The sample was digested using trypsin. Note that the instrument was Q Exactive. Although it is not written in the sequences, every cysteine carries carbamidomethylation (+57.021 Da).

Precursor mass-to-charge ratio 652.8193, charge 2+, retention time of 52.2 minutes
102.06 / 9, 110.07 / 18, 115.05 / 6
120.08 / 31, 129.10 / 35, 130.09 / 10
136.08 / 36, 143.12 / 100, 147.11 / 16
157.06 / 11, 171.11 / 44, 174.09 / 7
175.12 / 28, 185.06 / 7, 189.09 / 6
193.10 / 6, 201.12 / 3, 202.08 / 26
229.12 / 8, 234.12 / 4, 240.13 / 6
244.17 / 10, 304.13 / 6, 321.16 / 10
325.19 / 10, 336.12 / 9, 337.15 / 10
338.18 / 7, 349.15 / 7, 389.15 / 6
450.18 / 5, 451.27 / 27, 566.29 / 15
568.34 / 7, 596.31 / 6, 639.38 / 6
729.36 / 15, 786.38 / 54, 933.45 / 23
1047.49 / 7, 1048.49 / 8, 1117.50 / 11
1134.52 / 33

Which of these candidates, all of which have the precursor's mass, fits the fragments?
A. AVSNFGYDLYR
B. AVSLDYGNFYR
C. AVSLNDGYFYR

Candidate A. Tally of matched b and y ions: 10 for A, 5 for B and 5 for C.

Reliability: confident
Ions assigned: 120.08 is imm F; 136.08 is imm Y; 143.12 is a2; 171.11 is b2; 174.09 is internal-SN-CO; 175.12 is y1; 201.12 is internal-DL-CO; 202.08 is internal-SN; 229.12 is internal-DL; 240.13 is b3-H2O; 321.16 is y2-NH3; 336.12 is internal-GYD; 338.18 is y2; 349.15 is internal-SNF; 451.27 is y3; 566.29 is y4; 729.36 is y5; 786.38 is y6; 933.45 is y7; 1047.49 is y8; 1048.49 is y8 iso1; 1117.50 is y9-NH3; 1134.52 is y9